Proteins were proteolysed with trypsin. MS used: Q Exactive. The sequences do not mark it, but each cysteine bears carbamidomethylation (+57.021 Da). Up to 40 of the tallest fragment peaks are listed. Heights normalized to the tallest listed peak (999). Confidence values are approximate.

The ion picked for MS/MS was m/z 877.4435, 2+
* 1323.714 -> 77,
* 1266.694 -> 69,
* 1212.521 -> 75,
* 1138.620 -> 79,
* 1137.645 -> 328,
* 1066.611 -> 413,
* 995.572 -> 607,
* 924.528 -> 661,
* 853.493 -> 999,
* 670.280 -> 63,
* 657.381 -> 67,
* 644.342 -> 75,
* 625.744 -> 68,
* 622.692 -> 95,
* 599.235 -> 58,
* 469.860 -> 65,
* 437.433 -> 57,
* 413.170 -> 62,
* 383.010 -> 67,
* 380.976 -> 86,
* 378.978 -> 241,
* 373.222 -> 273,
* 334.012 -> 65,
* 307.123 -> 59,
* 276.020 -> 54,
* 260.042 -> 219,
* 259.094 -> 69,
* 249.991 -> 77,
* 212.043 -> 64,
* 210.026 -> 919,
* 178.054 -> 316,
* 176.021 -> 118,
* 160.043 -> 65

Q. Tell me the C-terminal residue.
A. Arginine (R).

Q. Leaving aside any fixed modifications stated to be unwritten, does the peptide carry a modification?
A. No, there is none to report.

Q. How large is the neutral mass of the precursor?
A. Subtract 1.00728 from the m/z and multiply the result by 2: 1752.872 Da.

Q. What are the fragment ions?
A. 373.22 -> y3 +PTR, 657.38 -> y6 +QGV, 853.49 -> y8 +PV, 924.53 -> y9 +A, 995.57 -> y10 +A, 1066.61 -> y11 +A, 1137.65 -> y12 +A, 1266.69 -> y13 +E, 1323.71 -> y14 +G, 259.09 -> b2 +EE, 413.17 -> b4-H2O, 599.24 -> b6-H2O, 670.28 -> b7-H2O

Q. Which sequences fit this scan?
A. EEATGEAAAAPVQGVPTR
Estimated probability: 99%

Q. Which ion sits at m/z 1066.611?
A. The signal at m/z 1066.611 corresponds to y11, namely the last 11 residues (AAAPVQGVPTR), charge 1+.

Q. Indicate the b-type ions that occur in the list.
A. b2.

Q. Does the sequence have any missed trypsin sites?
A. The peptide contains none.

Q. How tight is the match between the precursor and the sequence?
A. Theory gives m/z 877.4394; the error is then +4.7 ppm.